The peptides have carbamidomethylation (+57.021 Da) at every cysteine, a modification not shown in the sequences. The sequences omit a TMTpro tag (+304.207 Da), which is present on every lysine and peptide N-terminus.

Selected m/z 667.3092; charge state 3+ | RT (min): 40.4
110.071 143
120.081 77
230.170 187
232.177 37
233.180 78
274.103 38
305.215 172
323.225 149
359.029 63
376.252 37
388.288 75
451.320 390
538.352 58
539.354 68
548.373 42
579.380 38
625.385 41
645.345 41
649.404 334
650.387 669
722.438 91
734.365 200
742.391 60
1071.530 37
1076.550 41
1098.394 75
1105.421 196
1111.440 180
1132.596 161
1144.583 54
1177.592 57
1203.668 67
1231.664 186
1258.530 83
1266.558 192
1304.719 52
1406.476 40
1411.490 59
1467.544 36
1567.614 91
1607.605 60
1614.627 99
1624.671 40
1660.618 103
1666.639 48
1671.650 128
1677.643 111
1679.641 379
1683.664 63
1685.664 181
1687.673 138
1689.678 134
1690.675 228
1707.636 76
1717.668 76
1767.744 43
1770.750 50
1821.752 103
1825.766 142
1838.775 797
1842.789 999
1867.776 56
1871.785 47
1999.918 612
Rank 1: none found

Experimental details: Origin (species): Rattus norvegicus. The sample: material: hippocampus; time: young adult (8 weeks old at start); tmt mix: ethanol gavage and water gavage rats; fraction: 13. Digestion protease: trypsin. Note that the instrument was Q Exactive HF.